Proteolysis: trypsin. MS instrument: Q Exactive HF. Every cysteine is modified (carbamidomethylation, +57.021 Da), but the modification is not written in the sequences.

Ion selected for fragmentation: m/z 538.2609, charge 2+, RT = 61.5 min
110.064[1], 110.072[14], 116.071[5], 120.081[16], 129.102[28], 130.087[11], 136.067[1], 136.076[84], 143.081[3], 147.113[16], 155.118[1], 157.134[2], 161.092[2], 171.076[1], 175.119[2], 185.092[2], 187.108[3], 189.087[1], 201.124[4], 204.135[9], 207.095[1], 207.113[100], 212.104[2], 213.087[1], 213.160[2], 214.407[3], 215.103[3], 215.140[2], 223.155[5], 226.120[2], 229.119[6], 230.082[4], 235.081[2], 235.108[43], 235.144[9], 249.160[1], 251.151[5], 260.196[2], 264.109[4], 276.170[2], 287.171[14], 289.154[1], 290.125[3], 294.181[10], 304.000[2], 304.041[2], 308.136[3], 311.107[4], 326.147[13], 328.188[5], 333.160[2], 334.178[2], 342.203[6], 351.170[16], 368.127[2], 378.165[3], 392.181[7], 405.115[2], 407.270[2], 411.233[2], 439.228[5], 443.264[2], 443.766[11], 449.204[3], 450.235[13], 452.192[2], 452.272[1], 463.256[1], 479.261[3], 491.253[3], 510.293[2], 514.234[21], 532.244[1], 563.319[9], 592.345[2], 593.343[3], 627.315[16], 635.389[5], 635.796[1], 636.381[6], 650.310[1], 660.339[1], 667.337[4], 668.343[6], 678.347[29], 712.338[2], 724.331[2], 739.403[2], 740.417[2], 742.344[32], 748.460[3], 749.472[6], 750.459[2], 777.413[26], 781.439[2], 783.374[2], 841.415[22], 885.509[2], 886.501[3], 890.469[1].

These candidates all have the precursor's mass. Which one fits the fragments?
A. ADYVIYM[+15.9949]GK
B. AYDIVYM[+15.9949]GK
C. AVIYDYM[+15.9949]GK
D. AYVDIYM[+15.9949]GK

D, i.e. AYVDIYM[+15.9949]GK. Count of matched b and y ions: 6 for A, 6 for B, 4 for C and 10 for D.

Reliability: near certain
Fragment ions:
y1 147.113
y2 204.135
y3 351.170
y4 514.234
y5 627.315
y6 742.344
y7 841.415
b2 235.108
b3 334.178
b4 449.204
y1-H2O 129.102
y1-NH3 130.087
y2-NH3 187.108
y3-CH4SO 287.171
y3-H2O 333.160
y4-CH4SO 450.235
y5-CH4SO 563.319
y6-CH4SO 678.347
y6-H2O 724.331
y7-CH4SO 777.413
a2 207.113
internal DI-CO 201.124
internal VD 215.103
internal DI 229.119
internal YM[+15.9949] 311.107
internal VDI 328.188
internal YM[+15.9949]G 368.127
internal YVD 378.165
internal DIY 392.181
internal YVDI 491.253
immonium Y 136.076
Another precursor seems to contribute: STHIVEIFK, 2+, precursor 537.30. Ions: b2 189.087, y2 294.181, b3 326.147, b4 439.228, b6 667.337, y6 748.460